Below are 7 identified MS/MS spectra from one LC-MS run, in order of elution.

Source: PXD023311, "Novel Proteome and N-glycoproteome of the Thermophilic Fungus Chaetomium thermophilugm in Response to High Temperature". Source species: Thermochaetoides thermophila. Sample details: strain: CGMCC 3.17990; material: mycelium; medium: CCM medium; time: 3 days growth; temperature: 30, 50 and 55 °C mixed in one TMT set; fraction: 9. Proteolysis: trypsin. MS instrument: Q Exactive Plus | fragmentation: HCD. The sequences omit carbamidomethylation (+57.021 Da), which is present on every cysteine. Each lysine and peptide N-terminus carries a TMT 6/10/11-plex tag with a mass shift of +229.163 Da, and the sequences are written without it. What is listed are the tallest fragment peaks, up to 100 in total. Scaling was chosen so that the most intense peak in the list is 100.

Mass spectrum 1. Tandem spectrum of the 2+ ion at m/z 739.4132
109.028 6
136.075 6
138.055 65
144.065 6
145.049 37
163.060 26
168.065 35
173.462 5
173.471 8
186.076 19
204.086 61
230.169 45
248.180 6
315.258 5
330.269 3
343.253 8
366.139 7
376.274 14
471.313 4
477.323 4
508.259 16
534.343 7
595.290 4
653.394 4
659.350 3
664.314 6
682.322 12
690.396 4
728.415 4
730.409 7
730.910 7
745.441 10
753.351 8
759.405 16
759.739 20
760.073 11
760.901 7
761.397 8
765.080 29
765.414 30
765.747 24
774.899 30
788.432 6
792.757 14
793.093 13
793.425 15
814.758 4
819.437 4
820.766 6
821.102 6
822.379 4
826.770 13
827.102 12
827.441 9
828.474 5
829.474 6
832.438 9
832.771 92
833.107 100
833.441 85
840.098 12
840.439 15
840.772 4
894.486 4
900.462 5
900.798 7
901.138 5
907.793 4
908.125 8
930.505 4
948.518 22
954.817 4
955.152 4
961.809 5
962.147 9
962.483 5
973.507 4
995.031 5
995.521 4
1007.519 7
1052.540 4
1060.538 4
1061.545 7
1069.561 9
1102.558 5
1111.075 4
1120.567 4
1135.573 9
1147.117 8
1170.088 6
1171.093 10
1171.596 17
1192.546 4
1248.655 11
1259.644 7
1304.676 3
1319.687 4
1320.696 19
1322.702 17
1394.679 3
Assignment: LQSTEGQEK - 90%
Fragment matches:
mz,ion
230.169,intact tag
315.258,a(1)
343.253,b(1)
376.274,y(1)
471.313,b(2)
690.396,y(4)
730.409,precursor-H2O^2+
730.910,precursor-H2O^2+ 13C
788.432,b(5)
819.437,y(5)
827.441,b(6)-H2O
973.507,b(7)
1007.519,y(7)
1102.558,b(8)
1135.573,y(8)

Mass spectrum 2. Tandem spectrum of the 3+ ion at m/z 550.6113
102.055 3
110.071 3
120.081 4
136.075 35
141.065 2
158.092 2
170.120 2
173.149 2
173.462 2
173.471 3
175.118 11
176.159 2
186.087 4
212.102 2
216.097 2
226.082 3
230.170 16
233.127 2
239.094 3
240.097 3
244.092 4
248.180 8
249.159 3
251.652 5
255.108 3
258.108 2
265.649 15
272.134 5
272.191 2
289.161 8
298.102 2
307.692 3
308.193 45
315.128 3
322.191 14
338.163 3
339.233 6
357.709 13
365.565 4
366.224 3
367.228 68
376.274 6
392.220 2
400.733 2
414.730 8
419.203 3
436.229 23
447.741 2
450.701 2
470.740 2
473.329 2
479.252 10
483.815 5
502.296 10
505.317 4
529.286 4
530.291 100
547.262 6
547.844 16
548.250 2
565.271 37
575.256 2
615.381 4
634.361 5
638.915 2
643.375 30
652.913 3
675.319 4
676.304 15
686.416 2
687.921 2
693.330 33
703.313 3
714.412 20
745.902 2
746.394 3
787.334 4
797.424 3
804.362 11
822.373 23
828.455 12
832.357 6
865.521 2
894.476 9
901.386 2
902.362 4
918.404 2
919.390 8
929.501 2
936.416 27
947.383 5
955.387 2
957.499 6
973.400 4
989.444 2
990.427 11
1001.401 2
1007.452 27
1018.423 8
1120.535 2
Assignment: HYIANEQEFNR - 99%
Fragment matches:
mz,ion
102.055,imm E
110.071,imm H
120.081,imm F
136.075,imm Y
158.092,y(1)-NH3
175.118,y(1)
186.087,int. AN
216.097,int. NE-CO
226.082,int. NE-H2O
230.170,intact tag
240.097,int. EQ-H2O
244.092,int. NE
258.108,int. EQ
265.649,b(2)^2+
272.134,y(2)-NH3
289.161,y(2)
315.128,int. ANE
322.191,b(3)^2+
338.163,y(5)-H2O^2+
339.233,a(1)
357.709,b(4)^2+
367.228,b(1)
414.730,b(5)^2+
419.203,y(3)-NH3
436.229,y(3)
470.740,b(6)-NH3^2+
479.252,b(6)^2+
502.296,a(2)
530.291,b(2)
547.262,y(4)-H2O
548.250,y(4)-NH3
565.271,y(4)
615.381,a(3)
643.375,b(3)
675.319,y(5)-H2O
676.304,y(5)-NH3
686.416,a(4)
693.330,y(5)
714.412,b(4)
804.362,y(6)-H2O
822.373,y(6)
828.455,b(5)
918.404,y(7)-H2O
919.390,y(7)-NH3
929.501,a(6)
936.416,y(7)
957.499,b(6)
989.444,y(8)-H2O
990.427,y(8)-NH3
1007.452,y(8)
1120.535,y(9)

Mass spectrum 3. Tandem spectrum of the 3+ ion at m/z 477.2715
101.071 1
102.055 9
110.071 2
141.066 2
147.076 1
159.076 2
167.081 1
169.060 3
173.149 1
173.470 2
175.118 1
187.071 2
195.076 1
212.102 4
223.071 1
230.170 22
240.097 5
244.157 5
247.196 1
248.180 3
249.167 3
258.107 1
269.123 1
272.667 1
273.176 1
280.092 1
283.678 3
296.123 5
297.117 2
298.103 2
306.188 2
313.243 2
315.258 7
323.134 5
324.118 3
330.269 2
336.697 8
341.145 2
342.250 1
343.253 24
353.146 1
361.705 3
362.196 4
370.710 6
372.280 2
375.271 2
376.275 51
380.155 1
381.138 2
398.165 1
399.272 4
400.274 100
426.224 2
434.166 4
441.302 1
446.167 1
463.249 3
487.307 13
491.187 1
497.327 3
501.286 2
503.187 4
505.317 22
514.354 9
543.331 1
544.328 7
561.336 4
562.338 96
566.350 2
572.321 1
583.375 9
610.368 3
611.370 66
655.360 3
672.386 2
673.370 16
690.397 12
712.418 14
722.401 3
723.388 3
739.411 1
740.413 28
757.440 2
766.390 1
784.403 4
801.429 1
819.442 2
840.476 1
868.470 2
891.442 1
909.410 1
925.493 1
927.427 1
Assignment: LGPNEQGEK - 99%
Fragment matches:
mz,ion
101.071,imm Q
102.055,imm E
159.076,int. GE-CO
169.060,int. GE-H2O
187.071,int. GE
212.102,int. PN
230.170,intact tag
240.097,int. EQ-H2O
244.157,y(2)-H2O^2+
258.107,int. EQ
269.123,int. GPN
272.667,y(3)-H2O^2+
315.258,a(1)
323.134,int. PNE-H2O
336.697,y(4)-H2O^2+
341.145,int. PNE
343.253,b(1)
372.280,a(2)
376.275,y(1)
398.165,int. GPNE
400.274,b(2)
487.307,y(2)-H2O
497.327,b(3)
505.317,y(2)
544.328,y(3)-H2O
562.338,y(3)
583.375,a(4)
611.370,b(4)
672.386,y(4)-H2O
673.370,y(4)-NH3
690.397,y(4)
712.418,a(5)
722.401,b(5)-H2O
723.388,b(5)-NH3
740.413,b(5)
801.429,y(5)-H2O
819.442,y(5)
840.476,a(6)
868.470,b(6)
925.493,b(7)

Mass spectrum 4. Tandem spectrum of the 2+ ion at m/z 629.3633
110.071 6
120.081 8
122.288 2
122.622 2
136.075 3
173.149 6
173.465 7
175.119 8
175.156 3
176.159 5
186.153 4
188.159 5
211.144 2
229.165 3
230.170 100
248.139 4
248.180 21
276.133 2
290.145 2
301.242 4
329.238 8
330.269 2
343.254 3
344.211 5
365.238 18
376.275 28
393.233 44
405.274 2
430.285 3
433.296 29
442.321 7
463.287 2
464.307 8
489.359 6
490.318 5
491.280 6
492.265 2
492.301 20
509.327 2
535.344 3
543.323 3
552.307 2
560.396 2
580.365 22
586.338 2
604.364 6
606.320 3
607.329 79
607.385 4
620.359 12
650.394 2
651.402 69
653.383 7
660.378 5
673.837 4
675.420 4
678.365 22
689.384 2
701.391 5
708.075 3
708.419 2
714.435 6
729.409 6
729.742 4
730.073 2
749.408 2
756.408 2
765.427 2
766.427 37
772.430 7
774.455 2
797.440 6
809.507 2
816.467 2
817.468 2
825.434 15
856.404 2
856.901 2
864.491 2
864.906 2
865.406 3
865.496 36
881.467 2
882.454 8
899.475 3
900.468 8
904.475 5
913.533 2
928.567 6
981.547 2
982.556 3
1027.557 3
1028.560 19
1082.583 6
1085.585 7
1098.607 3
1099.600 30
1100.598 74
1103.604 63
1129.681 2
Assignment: YVDAFGK - 99%
Fragment matches:
mz,ion
120.081,imm F
136.075,imm Y
230.170,intact tag
276.133,int. AFG
365.238,a(1)
376.275,y(1)
393.233,b(1)
433.296,y(2)
464.307,a(2)
492.301,b(2)
580.365,y(3)
607.329,b(3)
620.359,precursor-H2O^2+
651.402,y(4)
678.365,b(4)
749.408,y(5)-NH3
766.427,y(5)
797.440,a(5)
825.434,b(5)
865.496,y(6)
882.454,b(6)
Probably mixed in: AM[+15.9949]LGATNPLASAPGTIR (3+), giving y(1) 175.119, y(5) 543.323, b(5) 689.384, y(7) 701.391, y(8) 772.430, b(7) 904.475

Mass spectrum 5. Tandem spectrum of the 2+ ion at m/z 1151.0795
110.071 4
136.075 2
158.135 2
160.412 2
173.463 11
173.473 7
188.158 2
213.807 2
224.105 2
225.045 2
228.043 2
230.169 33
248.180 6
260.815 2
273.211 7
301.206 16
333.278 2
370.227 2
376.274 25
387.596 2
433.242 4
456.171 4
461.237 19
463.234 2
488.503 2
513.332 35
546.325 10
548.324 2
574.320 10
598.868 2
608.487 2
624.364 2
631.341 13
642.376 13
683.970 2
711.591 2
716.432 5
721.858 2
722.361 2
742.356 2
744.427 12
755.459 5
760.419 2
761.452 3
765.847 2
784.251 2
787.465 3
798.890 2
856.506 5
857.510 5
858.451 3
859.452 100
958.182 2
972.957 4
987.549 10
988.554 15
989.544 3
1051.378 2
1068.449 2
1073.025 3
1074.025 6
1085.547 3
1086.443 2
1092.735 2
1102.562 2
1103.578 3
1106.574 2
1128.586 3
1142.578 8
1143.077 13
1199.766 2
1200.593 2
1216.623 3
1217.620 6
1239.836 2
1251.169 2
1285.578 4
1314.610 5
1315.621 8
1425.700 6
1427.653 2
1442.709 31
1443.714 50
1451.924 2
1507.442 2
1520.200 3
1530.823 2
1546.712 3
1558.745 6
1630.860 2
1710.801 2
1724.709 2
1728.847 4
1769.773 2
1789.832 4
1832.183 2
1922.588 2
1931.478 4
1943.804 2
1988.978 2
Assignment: ACLGLDPENDMTLEHK - 99%
Fragment matches:
mz,ion
110.071,imm H
230.169,intact tag
273.211,a(1)
301.206,b(1)
376.274,y(1)
433.242,a(2)
456.171,int. DPEN
461.237,b(2)
513.332,y(2)
546.325,a(3)
574.320,b(3)
624.364,y(3)-H2O
631.341,b(4)
642.376,y(3)
716.432,a(5)
721.858,y(10)^2+
722.361,y(10)^2+ 13C
744.427,b(5)
755.459,y(4)
856.506,y(5)
857.510,y(5) 13C
859.452,b(6)
987.549,y(6)
1085.547,b(8)
1216.623,y(8)
1314.610,b(10)
1427.653,b(11)-H2O
1442.709,y(10)
1443.714,y(10) 13C
1546.712,b(12)
1710.801,y(13)-NH3

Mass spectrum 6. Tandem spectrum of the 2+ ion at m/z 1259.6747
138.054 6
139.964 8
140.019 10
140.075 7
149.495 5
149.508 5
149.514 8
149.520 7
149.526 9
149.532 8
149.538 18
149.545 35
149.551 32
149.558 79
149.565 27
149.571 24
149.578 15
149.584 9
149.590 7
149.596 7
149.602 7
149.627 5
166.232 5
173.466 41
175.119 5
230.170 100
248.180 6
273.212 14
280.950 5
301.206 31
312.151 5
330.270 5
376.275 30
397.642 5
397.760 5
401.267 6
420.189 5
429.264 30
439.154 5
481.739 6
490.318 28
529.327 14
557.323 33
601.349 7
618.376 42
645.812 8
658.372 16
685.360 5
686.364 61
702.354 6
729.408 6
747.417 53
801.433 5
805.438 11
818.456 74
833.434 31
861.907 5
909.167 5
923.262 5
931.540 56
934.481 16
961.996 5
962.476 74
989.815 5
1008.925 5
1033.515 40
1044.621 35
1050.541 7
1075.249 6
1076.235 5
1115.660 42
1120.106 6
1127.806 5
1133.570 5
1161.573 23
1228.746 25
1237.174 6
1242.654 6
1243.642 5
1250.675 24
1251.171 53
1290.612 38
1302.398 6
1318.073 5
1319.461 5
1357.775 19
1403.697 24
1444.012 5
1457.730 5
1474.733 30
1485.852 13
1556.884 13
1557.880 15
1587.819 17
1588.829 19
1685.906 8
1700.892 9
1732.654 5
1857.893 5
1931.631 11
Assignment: AQQEFEAQELALLAEQNK - 99%
Fragment matches:
mz,ion
230.170,intact tag
273.212,a(1)
301.206,b(1)
376.275,y(1)
401.267,a(2)
429.264,b(2)
490.318,y(2)
529.327,a(3)
557.323,b(3)
601.349,y(3)-NH3
618.376,y(3)
658.372,a(4)
686.364,b(4)
729.408,y(4)-H2O
747.417,y(4)
801.433,y(5)-NH3
805.438,a(5)
818.456,y(5)
833.434,b(5)
931.540,y(6)
934.481,a(6)
962.476,b(6)
1033.515,b(7)
1044.621,y(7)
1115.660,y(8)
1133.570,a(8)
1161.573,b(8)
1228.746,y(9)
1250.675,precursor-H2O^2+
1251.171,precursor-NH3^2+
1290.612,b(9)
1357.775,y(10)
1403.697,b(10)
1474.733,b(11)
1485.852,y(11)
1556.884,y(12)
1557.880,y(12) 13C
1587.819,b(12)
1588.829,b(12) 13C
1700.892,b(13)

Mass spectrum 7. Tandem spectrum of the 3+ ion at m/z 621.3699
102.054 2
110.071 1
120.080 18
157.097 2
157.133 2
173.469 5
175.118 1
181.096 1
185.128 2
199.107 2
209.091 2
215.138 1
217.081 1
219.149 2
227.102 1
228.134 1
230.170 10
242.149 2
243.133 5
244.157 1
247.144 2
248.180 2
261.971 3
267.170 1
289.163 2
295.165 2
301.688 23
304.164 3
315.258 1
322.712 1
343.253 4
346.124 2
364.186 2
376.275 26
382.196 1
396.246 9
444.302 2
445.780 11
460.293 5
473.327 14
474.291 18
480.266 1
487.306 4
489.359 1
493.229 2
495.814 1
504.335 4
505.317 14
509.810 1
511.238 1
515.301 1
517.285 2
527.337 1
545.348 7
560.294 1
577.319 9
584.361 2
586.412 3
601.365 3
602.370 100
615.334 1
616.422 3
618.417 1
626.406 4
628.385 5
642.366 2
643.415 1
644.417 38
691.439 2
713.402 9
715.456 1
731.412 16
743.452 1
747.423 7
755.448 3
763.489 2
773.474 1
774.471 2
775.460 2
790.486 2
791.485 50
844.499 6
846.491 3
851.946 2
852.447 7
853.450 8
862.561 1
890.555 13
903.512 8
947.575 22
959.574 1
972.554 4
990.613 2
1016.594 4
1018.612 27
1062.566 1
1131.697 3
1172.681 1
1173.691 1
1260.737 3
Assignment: ITTVFVGALEPEK - 99%
Fragment matches:
mz,ion
102.054,imm E
120.080,imm F
157.097,int. VG
157.133,int. AL-CO
185.128,int. AL
199.107,int. EP-CO
209.091,int. EP-H2O
215.138,int. LE-CO
219.149,int. VF-CO
227.102,int. EP
228.134,int. VGA
230.170,intact tag
242.149,int. GAL
243.133,int. LE
244.157,y(2)-H2O^2+
247.144,int. VF
301.688,y(3)^2+
304.164,int. FVG
315.258,a(1)
343.253,b(1)
376.275,y(1)
444.302,b(2)
487.306,y(2)-H2O
505.317,y(2)
527.337,b(3)-H2O
545.348,b(3)
584.361,y(3)-H2O
602.370,y(3)
616.422,a(4)
626.406,b(4)-H2O
644.417,b(4)
713.402,y(4)-H2O
731.412,y(4)
763.489,a(5)
773.474,b(5)-H2O
791.485,b(5)
844.499,y(5)
862.561,a(6)
890.555,b(6)
947.575,b(7)
972.554,y(7)
990.613,a(8)
1018.612,b(8)
1131.697,b(9)
1260.737,b(10)